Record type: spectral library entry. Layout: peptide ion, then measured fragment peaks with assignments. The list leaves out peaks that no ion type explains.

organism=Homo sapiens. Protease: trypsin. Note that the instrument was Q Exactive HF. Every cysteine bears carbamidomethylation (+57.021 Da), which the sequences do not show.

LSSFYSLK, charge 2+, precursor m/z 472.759
120.081	457	immonium F
129.103	355	y1-H2O
130.086	120	y1-NH3
136.076	999	immonium Y
147.113	293	y1
173.129	597	a2
183.113	102	b2-H2O
201.124	273	b2
260.198	184	y2
270.145	56	b3-H2O
304.129	148	SSF-H2O internal
322.140	72	SSF internal
347.230	393	y3
380.161	75	SFY-H2O internal
398.169	123	SFY internal
485.203	97	SSFY internal
510.294	304	y4
657.362	171	y5
744.395	500	y6
813.419	99	y7-H2O
831.427	779	y7
Match confidence: firm